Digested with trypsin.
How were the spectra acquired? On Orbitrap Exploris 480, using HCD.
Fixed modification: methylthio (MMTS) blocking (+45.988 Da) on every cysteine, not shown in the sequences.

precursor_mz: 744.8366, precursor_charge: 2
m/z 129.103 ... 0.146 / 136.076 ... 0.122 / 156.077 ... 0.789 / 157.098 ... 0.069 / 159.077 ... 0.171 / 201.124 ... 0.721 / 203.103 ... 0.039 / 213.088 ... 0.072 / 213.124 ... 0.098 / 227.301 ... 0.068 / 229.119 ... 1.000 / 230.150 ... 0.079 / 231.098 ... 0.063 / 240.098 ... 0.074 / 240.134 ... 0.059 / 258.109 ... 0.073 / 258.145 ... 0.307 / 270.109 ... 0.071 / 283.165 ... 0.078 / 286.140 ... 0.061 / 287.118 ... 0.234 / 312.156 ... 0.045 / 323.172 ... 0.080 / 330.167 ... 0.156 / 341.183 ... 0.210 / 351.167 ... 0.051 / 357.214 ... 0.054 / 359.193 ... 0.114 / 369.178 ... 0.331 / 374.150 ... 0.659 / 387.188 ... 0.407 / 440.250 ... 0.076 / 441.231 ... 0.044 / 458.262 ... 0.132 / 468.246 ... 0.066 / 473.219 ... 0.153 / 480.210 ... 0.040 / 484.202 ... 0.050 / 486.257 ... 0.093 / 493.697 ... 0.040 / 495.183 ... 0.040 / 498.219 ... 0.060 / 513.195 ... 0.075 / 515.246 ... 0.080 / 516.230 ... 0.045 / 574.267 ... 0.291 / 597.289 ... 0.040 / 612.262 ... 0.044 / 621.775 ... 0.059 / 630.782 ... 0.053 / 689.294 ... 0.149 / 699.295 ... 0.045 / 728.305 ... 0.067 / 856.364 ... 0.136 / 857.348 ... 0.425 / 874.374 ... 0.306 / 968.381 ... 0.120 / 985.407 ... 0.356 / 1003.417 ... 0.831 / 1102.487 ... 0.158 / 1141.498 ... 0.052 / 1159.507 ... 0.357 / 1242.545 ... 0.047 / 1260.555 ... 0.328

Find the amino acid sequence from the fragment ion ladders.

For the precursor at m/z 744.8366 in charge state 2+, the neutral mass is 1487.659 Da.

y ladder, read from the C-terminal end, beginning with water plus a proton (19.018):
y1 156.077: +137.059 = H
y2 287.118: +131.041 = M
y3 374.150: +87.032 = S
y4 473.219: +99.069 = V
y5 574.267: +101.048 = T
y6 689.294: +115.027 = D
y8 874.374: +185.080 = possibly A + N, or G + Q (order not shown)
y9 1003.417: +129.043 = E
y10 1102.487: +99.070 = V
y11 1159.507: +57.020 = G
y12 1260.555: +101.048 = T
How far from the last y ion to MH+? 228.11 = possibly D + L/I, or E + V, or M + P (order not shown)

b series, reading in from the N-terminus, initial value a proton (1.007):
b2 229.119: +228.112 = possibly D + L/I, or E + V, or M + P (order not shown)
b3 330.167: +101.048 = T
b4 387.188: +57.021 = G
b5 486.257: +99.069 = V

These steps get as far as <gap 228.112>TGVE<gap 185.080>DTVSMH, leaving the gaps open.

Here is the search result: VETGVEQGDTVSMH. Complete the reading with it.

228.112 Da is VE, whose residues add up to 228.111.
185.080 Da is QG, whose residues add up to 185.080.
The whole peptide comes to 1487.656 Da, against 1487.659 measured.

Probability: 99%
Marked peaks:
| m/z | ion |
|---|---|
| 129.103 | GV-CO internal |
| 156.077 | y1 |
| 157.098 | GV internal |
| 159.077 | TG internal |
| 201.124 | a2 |
| 203.103 | ET-CO internal |
| 213.088 | ET-H2O internal |
| 229.119 | b2 |
| 231.098 | ET internal |
| 240.098 | EQ-H2O internal |
| 240.134 | TGV-H2O internal |
| 258.109 | EQ internal |
| 258.145 | TGV internal |
| 286.140 | GVE internal |
| 287.118 | y2 |
| 312.156 | b3-H2O |
| 330.167 | b3 |
| 359.193 | a4 |
| 369.178 | b4-H2O |
| 374.150 | y3 |
| 387.188 | b4 |
| 458.262 | a5 |
| 468.246 | b5-H2O |
| 473.219 | y4 |
| 486.257 | b5 |
| 493.697 | y9-NH3²⁺ |
| 574.267 | y5 |
| 597.289 | b6-H2O |
| 621.775 | y12-H2O²⁺ |
| 630.782 | y12²⁺ |
| 689.294 | y6 |
| 728.305 | y7-H2O |
| 856.364 | y8-H2O |
| 857.348 | y8-NH3 |
| 874.374 | y8 |
| 985.407 | y9-H2O |
| 1003.417 | y9 |
| 1102.487 | y10 |
| 1141.498 | y11-H2O |
| 1159.507 | y11 |
| 1242.545 | y12-H2O |
| 1260.555 | y12 |